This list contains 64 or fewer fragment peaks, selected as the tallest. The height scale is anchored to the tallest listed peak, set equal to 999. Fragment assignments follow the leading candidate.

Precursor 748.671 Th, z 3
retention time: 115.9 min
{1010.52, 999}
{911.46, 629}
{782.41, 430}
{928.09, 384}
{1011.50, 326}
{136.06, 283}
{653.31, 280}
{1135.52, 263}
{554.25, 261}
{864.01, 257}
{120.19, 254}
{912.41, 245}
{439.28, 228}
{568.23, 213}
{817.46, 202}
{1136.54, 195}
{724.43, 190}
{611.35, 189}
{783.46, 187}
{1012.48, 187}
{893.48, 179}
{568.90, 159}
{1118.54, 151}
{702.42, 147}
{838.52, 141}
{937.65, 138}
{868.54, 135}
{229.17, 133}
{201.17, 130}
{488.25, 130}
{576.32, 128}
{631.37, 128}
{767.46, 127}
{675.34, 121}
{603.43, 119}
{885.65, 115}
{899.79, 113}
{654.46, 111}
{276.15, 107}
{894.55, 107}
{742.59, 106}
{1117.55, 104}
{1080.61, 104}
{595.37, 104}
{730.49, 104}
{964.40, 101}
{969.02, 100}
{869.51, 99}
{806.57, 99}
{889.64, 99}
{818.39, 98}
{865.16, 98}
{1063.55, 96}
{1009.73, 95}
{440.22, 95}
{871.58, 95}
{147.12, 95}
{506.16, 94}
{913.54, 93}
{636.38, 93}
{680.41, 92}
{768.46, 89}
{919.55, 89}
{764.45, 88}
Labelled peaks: y1 +K 147.12, y2 +E 276.15, y3 +Y 439.28, y4 +D 554.25, y5 +V 653.31, y6 +E 782.41, y7 +E 911.46, y8 +V 1010.52, b6 631.37, b7 +A 702.42, b8 +D 817.46, b9 +F 964.40, b11 +NG 1135.52, b11^2 568.23, y5-NH3 636.38, y7-H2O 893.48, b11-H2O 1117.55, imm F 120.19, imm Y 136.06, y5 iso1 654.46, y6 iso1 783.46, b8 iso1 818.39, y7-H2O iso1 894.55, y7 iso1 912.41, y8 iso1 1011.50, b11 iso1 1136.54
Possible peptides:
* VN(+0.98)DGPFADFNGVVEEVDYEK (0.90)
Neutral mass: 2242.991 Da

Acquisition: Digestion protease: trypsin. MS instrument: Orbitrap Fusion | fragmentation: HCD. Low-resolution MS/MS; allow 0.5 m/z on fragment masses.